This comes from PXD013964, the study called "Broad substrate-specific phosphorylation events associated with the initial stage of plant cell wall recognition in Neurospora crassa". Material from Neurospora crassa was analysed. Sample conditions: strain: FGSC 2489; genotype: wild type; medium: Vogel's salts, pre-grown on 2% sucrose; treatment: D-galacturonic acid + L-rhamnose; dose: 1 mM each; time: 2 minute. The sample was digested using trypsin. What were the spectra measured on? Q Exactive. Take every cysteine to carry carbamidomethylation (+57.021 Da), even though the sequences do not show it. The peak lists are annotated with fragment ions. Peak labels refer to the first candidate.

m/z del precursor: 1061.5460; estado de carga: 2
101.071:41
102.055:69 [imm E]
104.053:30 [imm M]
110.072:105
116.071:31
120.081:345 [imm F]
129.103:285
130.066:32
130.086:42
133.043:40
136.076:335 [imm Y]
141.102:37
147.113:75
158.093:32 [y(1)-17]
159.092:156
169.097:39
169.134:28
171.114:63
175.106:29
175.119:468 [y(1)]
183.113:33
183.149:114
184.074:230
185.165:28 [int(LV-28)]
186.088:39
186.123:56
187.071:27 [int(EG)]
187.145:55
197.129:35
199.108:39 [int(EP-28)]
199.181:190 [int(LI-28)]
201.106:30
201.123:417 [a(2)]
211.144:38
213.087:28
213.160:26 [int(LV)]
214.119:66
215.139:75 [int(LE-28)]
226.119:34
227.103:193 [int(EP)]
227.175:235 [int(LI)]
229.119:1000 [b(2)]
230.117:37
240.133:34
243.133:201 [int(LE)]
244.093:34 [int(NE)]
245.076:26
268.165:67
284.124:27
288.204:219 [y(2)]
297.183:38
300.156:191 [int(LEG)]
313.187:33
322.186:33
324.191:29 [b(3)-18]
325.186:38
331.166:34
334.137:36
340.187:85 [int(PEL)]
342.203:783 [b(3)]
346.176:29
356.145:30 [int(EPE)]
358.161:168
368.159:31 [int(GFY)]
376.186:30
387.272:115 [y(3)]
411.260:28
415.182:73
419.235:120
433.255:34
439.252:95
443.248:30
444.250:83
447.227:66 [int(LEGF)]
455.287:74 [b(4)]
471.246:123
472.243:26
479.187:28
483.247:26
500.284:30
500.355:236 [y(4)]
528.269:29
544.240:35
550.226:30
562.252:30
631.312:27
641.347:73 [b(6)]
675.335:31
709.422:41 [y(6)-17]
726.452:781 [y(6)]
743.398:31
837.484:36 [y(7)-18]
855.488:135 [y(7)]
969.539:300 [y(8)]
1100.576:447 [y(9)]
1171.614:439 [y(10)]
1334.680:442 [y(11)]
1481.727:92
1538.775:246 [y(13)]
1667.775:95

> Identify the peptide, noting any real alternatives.
DLILEGFYAMNEPELVIR
Confidence in the match: 99%

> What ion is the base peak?
m/z 229.119 corresponds to b(2), i.e. the first 2 residues (DL), charge 1+.